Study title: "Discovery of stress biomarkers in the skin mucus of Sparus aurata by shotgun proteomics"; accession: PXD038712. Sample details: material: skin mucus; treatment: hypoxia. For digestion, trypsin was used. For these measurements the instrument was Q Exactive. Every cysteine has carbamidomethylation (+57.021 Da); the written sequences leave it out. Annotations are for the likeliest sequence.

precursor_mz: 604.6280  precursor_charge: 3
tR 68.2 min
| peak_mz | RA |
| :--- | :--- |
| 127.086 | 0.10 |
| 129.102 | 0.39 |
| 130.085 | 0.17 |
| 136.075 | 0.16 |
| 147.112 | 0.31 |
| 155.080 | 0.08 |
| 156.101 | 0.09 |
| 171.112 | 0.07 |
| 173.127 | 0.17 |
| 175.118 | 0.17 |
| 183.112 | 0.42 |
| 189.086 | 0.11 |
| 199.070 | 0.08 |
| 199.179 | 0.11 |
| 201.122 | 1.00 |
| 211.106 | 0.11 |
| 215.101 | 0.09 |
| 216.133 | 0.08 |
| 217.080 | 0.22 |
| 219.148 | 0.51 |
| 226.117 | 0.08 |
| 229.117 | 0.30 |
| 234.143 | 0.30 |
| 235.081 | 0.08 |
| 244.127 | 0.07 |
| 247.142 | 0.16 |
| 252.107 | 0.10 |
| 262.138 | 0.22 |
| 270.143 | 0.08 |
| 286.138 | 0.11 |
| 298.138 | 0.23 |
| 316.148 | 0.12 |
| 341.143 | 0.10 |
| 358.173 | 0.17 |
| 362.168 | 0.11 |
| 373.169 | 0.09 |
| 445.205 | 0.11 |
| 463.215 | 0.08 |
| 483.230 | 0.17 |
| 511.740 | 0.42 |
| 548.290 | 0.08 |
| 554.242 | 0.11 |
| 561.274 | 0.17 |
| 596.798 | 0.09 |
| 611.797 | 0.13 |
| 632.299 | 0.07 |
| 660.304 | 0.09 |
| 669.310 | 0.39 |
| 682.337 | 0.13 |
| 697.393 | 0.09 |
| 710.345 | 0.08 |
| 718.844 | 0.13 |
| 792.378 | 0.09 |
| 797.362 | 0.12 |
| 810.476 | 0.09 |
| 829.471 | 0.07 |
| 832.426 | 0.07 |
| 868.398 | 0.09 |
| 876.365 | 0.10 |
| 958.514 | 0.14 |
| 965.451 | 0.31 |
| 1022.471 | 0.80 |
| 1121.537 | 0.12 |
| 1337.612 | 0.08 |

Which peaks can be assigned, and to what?
internal-GP-CO 127.086
y1-H2O 129.102
y1-NH3 130.085
imm(Y) 136.075
y1 147.112
internal-GP 155.080
internal-DT-CO 189.086
internal-DT-H2O 199.070
a2 201.122
b2-H2O 211.106
internal-VD 215.101
internal-DT 217.080
internal-VF-CO 219.148
internal-GPA 226.117
b2 229.117
y2-H2O 244.127
internal-VF 247.142
y2 262.138
internal-VDT-H2O 298.138
internal-VDT 316.148
internal-GPAD 341.143
b3-H2O 358.173
internal-FVD 362.168
y3-H2O 373.169
internal-FVDT 463.215
y8^2+ 483.230
y9^2+ 511.740
y4 554.242
y10^2+ 561.274
y11^2+ 611.797
y12-H2O^2+ 660.304
y12^2+ 669.310
y5 682.337
y13^2+ 718.844
y14^2+ 792.378
y6 797.362
y7 868.398
y8 965.451
y9 1022.471
y10 1121.537
y12 1337.612

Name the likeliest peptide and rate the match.
1. EVFVDTVGPADKYEDK (0.99)

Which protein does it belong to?
Ribonuclease (RNASEH2A, A0A671YHT2), residues 138 to 153.

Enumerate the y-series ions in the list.
y1, y2, y4, y5, y6, y7, y8, y9, y10, y11, y12, y13 and y14.